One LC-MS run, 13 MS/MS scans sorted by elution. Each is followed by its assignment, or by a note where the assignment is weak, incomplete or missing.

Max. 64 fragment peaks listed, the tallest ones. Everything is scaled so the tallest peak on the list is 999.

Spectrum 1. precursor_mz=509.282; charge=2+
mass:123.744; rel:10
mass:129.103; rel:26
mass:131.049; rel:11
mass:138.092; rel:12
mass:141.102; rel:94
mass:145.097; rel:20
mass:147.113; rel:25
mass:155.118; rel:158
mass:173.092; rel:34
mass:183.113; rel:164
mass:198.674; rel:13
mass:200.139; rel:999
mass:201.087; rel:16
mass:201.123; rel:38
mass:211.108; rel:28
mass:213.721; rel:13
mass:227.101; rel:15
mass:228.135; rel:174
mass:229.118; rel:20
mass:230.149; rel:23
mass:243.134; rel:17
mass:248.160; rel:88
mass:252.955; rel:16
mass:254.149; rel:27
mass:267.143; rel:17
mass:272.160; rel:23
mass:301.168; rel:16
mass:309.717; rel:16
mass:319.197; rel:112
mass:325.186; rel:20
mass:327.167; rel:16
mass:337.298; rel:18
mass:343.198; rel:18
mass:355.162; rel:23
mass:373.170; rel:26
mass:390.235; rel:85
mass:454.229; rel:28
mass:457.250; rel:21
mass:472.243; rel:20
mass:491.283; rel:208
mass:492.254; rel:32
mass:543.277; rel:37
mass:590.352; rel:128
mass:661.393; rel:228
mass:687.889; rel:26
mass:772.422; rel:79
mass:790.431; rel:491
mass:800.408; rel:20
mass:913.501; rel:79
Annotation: 147.113 (y1 +K) | 248.160 (y2 +T) | 319.197 (y3 +A) | 390.235 (y4 +A) | 491.283 (y5 +T) | 590.352 (y6 +V) | 661.393 (y7 +A) | 790.431 (y8 +E) | 228.135 (b2 +NI) | 129.103 (y1-H2O) | 230.149 (y2-H2O) | 772.422 (y8-H2O) | 211.108 (b2-NH3) | 200.139 (a2) | 145.097 (internal TA-CO) | 173.092 (internal TA) | 183.113 (internal VT-H2O) | 201.087 (internal EA) | 201.123 (internal VT) | 243.134 (internal IE) | 254.149 (internal AVT-H2O) | 272.160 (internal AVT) | 343.198 (internal AVTA)
Likeliest peptide: NIEAVTAATK
Posterior probability: 99%
Close rivals: nothing close
Protein's organism: Candidatus Thiodictyon

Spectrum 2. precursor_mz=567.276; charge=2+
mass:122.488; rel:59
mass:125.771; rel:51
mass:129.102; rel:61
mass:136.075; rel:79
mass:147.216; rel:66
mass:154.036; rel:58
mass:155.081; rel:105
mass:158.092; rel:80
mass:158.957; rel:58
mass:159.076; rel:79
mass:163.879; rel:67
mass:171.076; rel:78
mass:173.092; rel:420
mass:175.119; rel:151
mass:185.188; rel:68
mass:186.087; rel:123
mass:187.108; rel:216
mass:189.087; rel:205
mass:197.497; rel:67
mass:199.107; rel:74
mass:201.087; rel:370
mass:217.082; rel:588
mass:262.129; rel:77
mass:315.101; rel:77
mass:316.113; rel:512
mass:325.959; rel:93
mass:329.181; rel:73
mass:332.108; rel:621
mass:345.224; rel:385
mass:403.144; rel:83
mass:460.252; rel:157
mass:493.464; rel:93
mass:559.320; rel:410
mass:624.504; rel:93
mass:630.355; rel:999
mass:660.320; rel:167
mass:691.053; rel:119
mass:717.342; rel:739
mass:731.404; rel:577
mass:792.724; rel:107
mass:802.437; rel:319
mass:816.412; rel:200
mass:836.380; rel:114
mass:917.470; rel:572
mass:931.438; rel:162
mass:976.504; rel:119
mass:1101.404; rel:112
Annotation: 175.119 (y1 +R) | 345.224 (y3 +AV) | 460.252 (y4 +D) | 559.320 (y5 +V) | 630.355 (y6 +A) | 731.404 (y7 +T) | 802.437 (y8 +A) | 917.470 (y9 +D) | 217.082 (b2 +TD) | 332.108 (b3 +D) | 403.144 (b4 +A) | 158.092 (y1-NH3) | 189.087 (a2) | 155.081 (internal AT-H2O) | 173.092 (internal AT)
Likeliest peptide: TDDATAVDAVR
Posterior probability: 99%
Close rivals: nothing close
Protein's organism: Candidatus Thiodictyon

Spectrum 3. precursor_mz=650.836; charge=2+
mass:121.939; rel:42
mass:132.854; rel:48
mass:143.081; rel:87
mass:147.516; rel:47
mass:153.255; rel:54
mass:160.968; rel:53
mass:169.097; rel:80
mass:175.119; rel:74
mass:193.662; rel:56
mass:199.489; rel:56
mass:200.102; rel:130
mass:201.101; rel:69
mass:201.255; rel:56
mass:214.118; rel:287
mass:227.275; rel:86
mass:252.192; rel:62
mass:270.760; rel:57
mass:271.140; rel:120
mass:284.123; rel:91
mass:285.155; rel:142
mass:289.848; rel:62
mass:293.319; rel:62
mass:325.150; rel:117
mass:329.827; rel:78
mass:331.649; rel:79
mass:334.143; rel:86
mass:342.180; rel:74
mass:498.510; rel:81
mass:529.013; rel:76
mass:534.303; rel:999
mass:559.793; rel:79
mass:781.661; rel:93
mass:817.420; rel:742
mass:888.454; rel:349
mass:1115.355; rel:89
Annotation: 175.119 (y1 +R) | 534.303 (y4 +PVY) | 817.420 (y7 +PAD) | 888.454 (y8 +A) | 143.081 (b2 +AA) | 214.118 (b3 +A) | 285.155 (b4 +A) | 169.097 (internal AP) | 200.102 (internal AQ) | 271.140 (internal AAQ) | 284.123 (internal PAD) | 342.180 (internal AAAQ)
Likeliest peptide: AAAAQAPADPVYR
Posterior probability: 99%
Close rivals: nothing close
Protein's organism: Candidatus Thiodictyon

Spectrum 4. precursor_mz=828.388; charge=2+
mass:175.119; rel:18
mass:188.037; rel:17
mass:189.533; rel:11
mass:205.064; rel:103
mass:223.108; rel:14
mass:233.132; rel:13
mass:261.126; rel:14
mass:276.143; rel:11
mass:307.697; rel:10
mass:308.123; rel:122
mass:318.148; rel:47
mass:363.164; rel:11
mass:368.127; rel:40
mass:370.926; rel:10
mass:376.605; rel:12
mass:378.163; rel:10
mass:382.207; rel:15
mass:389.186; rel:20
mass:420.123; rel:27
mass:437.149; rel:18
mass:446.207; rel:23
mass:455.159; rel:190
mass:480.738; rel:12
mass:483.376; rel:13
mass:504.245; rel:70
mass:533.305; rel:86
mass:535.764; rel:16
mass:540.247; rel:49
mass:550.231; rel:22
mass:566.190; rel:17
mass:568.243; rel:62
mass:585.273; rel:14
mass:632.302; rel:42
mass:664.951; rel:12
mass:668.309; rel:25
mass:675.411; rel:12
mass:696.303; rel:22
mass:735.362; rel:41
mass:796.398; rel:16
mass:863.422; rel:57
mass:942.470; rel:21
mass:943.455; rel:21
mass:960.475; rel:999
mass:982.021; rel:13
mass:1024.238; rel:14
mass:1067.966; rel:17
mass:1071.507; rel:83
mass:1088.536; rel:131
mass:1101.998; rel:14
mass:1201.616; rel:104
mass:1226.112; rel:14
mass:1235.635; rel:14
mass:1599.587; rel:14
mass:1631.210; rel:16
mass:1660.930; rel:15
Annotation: 175.119 (y1 +R) | 533.305 (y5) | 735.362 (y7 +SD) | 863.422 (y9 +GA) | 960.475 (y10 +P) | 480.738 (y10 2+) | 1088.536 (y11 +Q) | 1201.616 (y12 +I) | 308.123 (b3 +SYG) | 455.159 (b4 +M(ox)) | 568.243 (b5 +I) | 696.303 (b6 +Q) | 942.470 (y10-H2O) | 943.455 (y10-NH3) | 1071.507 (y11-NH3) | 535.764 (y11-H2O 2+) | 437.149 (b4-H2O) | 504.245 (b5-CH4SO) | 550.231 (b5-H2O) | 632.302 (b6-CH4SO) | 223.108 (a2) | 540.247 (a5) | 668.309 (a6) | 205.064 (internal GM(ox)) | 233.132 (internal M(ox)I-CO) | 261.126 (internal M(ox)I) | 318.148 (internal GM(ox)I) | 368.127 (internal YGM(ox)) | 389.186 (internal M(ox)IQ) | 446.207 (internal GM(ox)IQ)
Likeliest peptide: SYGM(ox)IQPGASDTSAVR
Posterior probability: 99%
Close rivals: nothing close
Protein's organism: Candidatus Thiodictyon

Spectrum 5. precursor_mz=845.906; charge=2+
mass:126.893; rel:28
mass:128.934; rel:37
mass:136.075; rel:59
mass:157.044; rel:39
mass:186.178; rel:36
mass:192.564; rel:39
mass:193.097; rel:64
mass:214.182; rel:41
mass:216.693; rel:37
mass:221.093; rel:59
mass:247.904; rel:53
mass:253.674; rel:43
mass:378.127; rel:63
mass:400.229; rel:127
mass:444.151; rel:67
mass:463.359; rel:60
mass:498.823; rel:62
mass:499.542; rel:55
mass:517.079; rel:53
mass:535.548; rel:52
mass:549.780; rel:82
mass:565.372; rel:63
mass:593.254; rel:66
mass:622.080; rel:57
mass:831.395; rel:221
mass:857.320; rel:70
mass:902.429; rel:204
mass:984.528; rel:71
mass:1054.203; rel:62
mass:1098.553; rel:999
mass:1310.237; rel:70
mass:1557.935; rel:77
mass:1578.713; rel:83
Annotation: 400.229 (y4) | 831.395 (y8) | 902.429 (y9 +A) | 1098.553 (y11 +PV) | 549.780 (y11 2+) | 221.093 (b2 +GY) | 593.254 (b6) | 193.097 (a2) | 136.075 (imm Y)
Likeliest peptide: GYGSDIPVASNETPAGR
Posterior probability: 90%
Close rivals: nothing close
Protein's organism: Candidatus Thiodictyon

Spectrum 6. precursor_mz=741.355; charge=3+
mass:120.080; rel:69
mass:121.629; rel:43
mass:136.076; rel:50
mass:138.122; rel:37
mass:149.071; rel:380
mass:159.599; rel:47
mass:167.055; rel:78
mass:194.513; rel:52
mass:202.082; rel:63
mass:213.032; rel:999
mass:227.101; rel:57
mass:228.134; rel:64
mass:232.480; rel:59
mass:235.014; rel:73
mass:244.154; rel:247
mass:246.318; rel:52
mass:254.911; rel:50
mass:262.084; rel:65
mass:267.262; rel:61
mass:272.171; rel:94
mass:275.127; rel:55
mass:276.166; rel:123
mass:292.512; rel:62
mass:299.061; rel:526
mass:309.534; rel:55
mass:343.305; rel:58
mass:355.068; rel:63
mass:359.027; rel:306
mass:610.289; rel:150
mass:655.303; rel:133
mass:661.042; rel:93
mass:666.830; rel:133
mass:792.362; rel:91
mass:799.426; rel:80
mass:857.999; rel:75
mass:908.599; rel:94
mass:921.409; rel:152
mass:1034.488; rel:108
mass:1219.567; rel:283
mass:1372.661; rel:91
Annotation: 276.166 (y2 +TR) | 655.303 (y5 +SYE) | 792.362 (y6 +H) | 921.409 (y7 +E) | 1034.488 (y8 +L) | 1219.567 (y10 +GQ) | 610.289 (y10 2+) | 666.830 (y11 2+ +L) | 228.134 (b2 +IN) | 136.076 (imm Y)
Likeliest peptide: INNM(ox)SNSLLGQLEHSYETR
Posterior probability: 90%
Close rivals: nothing close
Protein's organism: Candidatus Thiodictyon

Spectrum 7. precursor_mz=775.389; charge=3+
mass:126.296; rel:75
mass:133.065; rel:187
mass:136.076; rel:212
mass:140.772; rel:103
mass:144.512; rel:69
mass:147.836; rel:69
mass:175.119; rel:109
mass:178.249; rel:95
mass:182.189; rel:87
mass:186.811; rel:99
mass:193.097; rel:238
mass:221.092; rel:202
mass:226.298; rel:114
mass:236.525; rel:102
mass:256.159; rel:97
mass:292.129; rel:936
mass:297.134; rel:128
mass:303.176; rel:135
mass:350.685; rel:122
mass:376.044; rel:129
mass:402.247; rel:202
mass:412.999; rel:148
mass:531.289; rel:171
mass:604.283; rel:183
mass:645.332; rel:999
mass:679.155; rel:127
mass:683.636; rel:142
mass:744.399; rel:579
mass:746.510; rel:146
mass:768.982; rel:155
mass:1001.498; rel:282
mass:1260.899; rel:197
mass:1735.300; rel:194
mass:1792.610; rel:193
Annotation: 175.119 (y1 +R) | 303.176 (y2 +Q) | 402.247 (y3 +V) | 531.289 (y4 +E) | 645.332 (y5 +N) | 744.399 (y6 +V) | 1001.498 (y8 +EQ) | 221.092 (b2 +GY) | 292.129 (b3 +A) | 193.097 (a2) | 136.076 (imm Y)
Likeliest peptide: GYALYQVTLENAEQVNEVQR
Posterior probability: 90%
Close rivals: nothing close
Protein's organism: Candidatus Thiodictyon

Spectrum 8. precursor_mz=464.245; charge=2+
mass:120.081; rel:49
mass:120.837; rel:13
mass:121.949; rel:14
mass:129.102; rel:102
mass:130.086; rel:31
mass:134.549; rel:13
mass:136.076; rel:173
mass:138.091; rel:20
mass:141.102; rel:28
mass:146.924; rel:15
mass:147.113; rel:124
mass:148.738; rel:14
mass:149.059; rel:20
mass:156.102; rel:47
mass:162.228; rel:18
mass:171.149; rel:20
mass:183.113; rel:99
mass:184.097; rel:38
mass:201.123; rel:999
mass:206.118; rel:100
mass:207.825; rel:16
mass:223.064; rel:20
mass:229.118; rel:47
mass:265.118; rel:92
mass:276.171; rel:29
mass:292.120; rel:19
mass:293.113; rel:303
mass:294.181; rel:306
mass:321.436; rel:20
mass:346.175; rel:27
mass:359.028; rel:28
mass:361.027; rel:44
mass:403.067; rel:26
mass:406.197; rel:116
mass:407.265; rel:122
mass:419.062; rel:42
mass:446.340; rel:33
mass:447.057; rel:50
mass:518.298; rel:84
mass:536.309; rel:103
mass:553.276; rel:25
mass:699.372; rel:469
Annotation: 147.113 (y1 +K) | 294.181 (y2 +F) | 407.265 (y3 +I) | 536.309 (y4 +E) | 699.372 (y5 +Y) | 229.118 (b2 +DL) | 129.102 (y1-H2O) | 130.086 (y1-NH3) | 276.171 (y2-H2O) | 518.298 (y4-H2O) | 201.123 (a2) | 265.118 (internal YE-CO) | 293.113 (internal YE) | 406.197 (internal LYE) | 120.081 (imm F) | 136.076 (imm Y)
Likeliest peptide: DLYEIFK
Posterior probability: 99%
Close rivals: nothing close
Protein's organism: Candidatus Thiodictyon

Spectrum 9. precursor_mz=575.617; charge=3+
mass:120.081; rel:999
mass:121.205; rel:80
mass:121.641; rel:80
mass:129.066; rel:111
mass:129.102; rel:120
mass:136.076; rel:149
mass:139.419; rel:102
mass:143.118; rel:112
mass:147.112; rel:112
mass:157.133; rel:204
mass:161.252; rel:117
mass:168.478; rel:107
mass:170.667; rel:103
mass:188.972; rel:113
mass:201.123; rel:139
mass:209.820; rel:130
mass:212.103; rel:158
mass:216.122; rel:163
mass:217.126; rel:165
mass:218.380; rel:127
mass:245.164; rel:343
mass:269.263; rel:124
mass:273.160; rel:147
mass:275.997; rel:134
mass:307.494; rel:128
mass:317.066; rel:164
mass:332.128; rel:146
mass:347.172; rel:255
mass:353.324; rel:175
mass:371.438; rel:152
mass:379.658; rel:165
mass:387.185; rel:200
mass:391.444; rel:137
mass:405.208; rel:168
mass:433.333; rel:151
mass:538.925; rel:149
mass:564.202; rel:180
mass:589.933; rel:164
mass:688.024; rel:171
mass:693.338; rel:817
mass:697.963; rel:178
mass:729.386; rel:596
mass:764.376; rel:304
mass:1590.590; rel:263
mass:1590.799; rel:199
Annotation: 147.112 (y1 +K) | 693.338 (y6) | 347.172 (y6 2+) | 764.376 (y7 +A) | 129.066 (b2 +AG) | 129.102 (y1-H2O) | 387.185 (internal DITG) | 120.081 (imm F)
Likeliest peptide: AGADITGEVFAPNGFMK
Posterior probability: 90%
Close rivals: nothing close
Protein's organism: Candidatus Thiodictyon

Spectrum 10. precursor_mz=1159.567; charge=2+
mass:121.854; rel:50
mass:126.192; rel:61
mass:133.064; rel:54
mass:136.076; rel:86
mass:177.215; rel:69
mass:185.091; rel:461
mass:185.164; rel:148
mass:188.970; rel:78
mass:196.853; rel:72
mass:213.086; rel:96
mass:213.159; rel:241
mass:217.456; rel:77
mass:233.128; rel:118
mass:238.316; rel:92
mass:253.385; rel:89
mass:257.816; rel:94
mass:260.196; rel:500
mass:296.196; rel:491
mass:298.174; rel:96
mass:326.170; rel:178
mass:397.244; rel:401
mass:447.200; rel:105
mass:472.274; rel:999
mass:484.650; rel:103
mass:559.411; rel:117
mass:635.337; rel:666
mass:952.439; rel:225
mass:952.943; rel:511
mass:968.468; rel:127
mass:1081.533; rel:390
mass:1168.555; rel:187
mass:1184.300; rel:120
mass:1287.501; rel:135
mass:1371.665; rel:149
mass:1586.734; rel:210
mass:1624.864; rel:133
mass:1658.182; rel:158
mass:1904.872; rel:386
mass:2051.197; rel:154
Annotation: 260.196 (y2 +LK) | 472.274 (y4 +PD) | 635.337 (y5 +Y) | 1081.533 (y8 +PYW) | 1168.555 (y9 +S) | 1586.734 (y13) | 952.439 (y16 2+ +PYG) | 213.159 (b2 +VL) | 296.196 (b3-H2O) | 397.244 (b4-H2O) | 185.164 (a2) | 185.091 (internal SP) | 213.086 (internal PD) | 326.170 (internal PDL) | 447.200 (internal PYW) | 136.076 (imm Y) | 952.943 (y16 2+ 13C)
Likeliest peptide: VLTTPYGSETTSPYWYPDLK
Posterior probability: 90%
Close rivals: nothing close
Protein's organism: Candidatus Thiodictyon

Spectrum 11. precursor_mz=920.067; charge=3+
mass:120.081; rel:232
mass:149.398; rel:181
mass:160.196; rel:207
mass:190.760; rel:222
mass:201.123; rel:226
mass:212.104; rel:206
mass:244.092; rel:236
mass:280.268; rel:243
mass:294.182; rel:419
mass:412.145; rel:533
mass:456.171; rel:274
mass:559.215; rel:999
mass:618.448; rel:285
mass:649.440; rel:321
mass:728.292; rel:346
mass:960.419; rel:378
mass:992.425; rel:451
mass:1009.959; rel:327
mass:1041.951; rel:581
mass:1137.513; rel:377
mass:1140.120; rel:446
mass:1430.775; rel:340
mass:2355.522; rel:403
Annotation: 294.182 (y2 +FK) | 728.292 (y6) | 992.425 (y17 2+) | 1041.951 (y18 2+ +V) | 960.419 (y8-H2O) | 1009.959 (y18-CH4SO 2+) | 412.145 (b4-H2O) | 559.215 (b5-H2O) | 244.092 (internal DQ) | 120.081 (imm F)
Likeliest peptide: EGDQFVVLTDIM(ox)GDEDHLGDM(ox)DFK
Posterior probability: 60%
Close rivals: nothing close

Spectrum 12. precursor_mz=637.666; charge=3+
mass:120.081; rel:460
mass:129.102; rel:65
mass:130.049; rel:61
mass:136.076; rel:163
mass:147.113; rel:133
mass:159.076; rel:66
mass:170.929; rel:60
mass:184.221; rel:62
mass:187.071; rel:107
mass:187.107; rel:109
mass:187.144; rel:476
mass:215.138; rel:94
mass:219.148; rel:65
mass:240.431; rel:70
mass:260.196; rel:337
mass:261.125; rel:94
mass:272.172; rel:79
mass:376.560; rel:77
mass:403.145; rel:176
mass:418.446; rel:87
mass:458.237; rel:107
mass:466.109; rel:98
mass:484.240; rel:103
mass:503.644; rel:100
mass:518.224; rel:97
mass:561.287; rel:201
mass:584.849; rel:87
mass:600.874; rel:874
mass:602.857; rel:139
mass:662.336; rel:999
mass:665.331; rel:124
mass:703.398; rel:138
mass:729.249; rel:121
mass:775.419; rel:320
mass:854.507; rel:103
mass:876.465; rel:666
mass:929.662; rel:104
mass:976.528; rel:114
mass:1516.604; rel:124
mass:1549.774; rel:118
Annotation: 147.113 (y1 +K) | 260.196 (y2 +L) | 561.287 (y5 +DAD) | 662.336 (y6 +T) | 775.419 (y7 +L) | 876.465 (y8 +T) | 159.076 (b2 +TG) | 665.331 (b6) | 129.102 (y1-H2O) | 187.071 (internal GE) | 187.144 (internal IT-CO) | 215.138 (internal IT) | 261.125 (internal M(ox)L) | 403.145 (internal TDAD) | 120.081 (imm F)
Likeliest peptide: TGFVM(ox)LAGEITLTDADLK
Posterior probability: 90%
Close rivals: nothing close
Protein's organism: Candidatus Thiodictyon

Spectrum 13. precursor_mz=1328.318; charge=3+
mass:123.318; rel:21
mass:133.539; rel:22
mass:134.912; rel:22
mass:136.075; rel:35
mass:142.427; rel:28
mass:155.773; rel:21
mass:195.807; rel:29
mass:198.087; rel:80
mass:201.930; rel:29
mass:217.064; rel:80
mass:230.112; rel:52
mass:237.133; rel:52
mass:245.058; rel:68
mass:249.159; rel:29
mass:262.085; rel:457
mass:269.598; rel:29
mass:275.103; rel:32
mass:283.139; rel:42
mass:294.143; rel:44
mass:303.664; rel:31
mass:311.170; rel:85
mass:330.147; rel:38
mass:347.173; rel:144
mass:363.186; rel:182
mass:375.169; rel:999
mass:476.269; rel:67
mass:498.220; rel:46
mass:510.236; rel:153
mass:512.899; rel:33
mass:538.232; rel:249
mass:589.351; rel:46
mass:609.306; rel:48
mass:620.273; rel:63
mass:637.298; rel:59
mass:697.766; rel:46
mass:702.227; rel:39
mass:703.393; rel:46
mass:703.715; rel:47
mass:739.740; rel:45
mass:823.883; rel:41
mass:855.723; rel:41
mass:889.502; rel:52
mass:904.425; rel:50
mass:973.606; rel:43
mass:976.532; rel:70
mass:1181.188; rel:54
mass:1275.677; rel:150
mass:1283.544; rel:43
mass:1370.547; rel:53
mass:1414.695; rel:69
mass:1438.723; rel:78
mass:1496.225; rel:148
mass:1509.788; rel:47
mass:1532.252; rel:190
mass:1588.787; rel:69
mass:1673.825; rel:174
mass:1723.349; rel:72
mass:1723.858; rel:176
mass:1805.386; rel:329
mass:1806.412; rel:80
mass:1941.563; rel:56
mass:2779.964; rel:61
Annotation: 363.186 (y3 +TDK) | 476.269 (y4 +I) | 589.351 (y5 +L) | 703.393 (y6 +N) | 889.502 (y8 +SV) | 976.532 (y9 +S) | 1275.677 (y12 +GEI) | 1438.723 (y13 +Y) | 1509.788 (y14 +A) | 1414.695 (y26 2+) | 1496.225 (y27 2+ +Y) | 1673.825 (y31 2+) | 1723.349 (y32 2+ +V) | 262.085 (b2 +M(ox)N) | 375.169 (b3 +I) | 538.232 (b4 +Y) | 637.298 (b5 +V) | 198.087 (b2-CH4SO) | 245.058 (b2-NH3) | 311.170 (b3-CH4SO) | 620.273 (b5-NH3) | 904.425 (b8-NH3) | 347.173 (a3) | 510.236 (a4) | 609.306 (a5) | 230.112 (internal TQ) | 136.075 (imm Y) | 1723.858 (y32 2+ 13C)
Likeliest peptide: M(ox)NIYVGNLAYSVTQDDLRDAFAAYGEISSVNLITDK
Posterior probability: 90%
Close rivals: nothing close
Protein's organism: Candidatus Thiodictyon

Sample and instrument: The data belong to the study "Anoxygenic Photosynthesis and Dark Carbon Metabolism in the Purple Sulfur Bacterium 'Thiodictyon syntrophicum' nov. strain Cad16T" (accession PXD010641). The sample material stems from Candidatus Thiodictyon syntrophicum str. Cad16. Sample conditions: strain: Cad16T; genome: GCA_002813775.1; material: cells from in situ dialysis bag culture; medium: autotrophic Pfennig's medium II; setting: Lake Cadagno chemocline, in situ. Protein cleavage by trypsin. The instrument in this experiment was Q Exactive; ions were fragmented by HCD.